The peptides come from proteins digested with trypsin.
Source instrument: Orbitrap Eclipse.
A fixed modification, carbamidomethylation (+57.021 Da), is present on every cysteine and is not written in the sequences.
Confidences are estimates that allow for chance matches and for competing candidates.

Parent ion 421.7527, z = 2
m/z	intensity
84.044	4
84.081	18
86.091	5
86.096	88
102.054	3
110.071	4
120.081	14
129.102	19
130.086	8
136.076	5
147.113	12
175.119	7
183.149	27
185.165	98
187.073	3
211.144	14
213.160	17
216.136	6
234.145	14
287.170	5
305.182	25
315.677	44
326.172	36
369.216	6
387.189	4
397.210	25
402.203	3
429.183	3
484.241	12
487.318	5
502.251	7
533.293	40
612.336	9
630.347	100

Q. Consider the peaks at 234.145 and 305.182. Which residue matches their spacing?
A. Gap of 71.037 observed, consistent with residue mass 71.037 for alanine (A).

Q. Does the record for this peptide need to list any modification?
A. No modifications to list.

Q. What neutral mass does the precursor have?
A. 841.491 Da [(m/z − 1.00728) × 2].

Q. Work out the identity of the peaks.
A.
- immonium K-17, 84.081
- immonium L/I, 86.096
- y1-18, 129.102
- y1-17, 130.086
- y1, 147.113
- internal LP-28, 183.149
- a2, 185.165
- internal DA, 187.073
- internal LP, 211.144
- b2, 213.160
- y2-18, 216.136
- y2, 234.145
- y3-18, 287.170
- y3, 305.182
- y6^2, 315.677
- internal PLD, 326.172
- internal LDAS, 387.189
- internal PLDA, 397.210
- y4-18, 402.203
- internal PLDAS, 484.241
- y5, 533.293
- y6-18, 612.336
- y6, 630.347

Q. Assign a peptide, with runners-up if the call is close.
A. VLPLDASK
ID confidence: high
Other contenders: -

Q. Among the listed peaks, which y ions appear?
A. y1, y2, y3, y5 and y6.

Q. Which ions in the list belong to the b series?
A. b2.

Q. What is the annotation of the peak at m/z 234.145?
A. m/z 234.145 corresponds to y2, i.e. the last 2 residues (SK), charge 1+.